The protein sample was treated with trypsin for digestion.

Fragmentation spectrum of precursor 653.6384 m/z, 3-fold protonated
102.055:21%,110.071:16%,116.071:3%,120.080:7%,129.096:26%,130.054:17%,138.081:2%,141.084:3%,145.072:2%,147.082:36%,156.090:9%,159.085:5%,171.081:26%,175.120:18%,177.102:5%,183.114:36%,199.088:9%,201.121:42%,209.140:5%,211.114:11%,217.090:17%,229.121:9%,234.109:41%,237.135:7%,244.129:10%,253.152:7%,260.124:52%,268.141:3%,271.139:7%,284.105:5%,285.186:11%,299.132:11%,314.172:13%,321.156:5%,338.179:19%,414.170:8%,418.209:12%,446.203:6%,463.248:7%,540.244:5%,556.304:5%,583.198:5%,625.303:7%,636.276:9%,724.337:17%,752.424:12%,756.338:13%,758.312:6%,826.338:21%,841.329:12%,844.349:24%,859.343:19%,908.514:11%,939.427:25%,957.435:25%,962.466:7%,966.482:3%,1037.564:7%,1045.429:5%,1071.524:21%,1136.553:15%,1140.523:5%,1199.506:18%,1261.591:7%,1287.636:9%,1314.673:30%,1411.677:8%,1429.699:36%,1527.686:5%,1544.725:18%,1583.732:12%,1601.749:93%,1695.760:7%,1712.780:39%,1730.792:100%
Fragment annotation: y_1+ (175.120), y_4+ (556.304), y_6+ (752.424), y_8+ (1037.564), y_10+ (1314.673), y_11+ (1429.699), y_12+ (1544.725), y_13+ (1601.749), y_14+ (1730.792), b_2+ (229.121), y_13-H2O+ (1583.732), y_14-H2O+ (1712.780), a_1+ (102.055), a_2+ (201.121), Imm-H (110.071)
Putative peptide: EVEGDDNYERPVMIHR [almost certain, 99%]
Elemental formula: C82H127N25O29S; Monoisotopic mass: 1957.8952 Da; Mass error: -0.9 ppm; Explained intensity: 38%; Bond coverage: 9 of 15; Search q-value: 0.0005; Order taken from the database: E1-V2, N7-Y8, E9-R10, P11-V12, M13-H15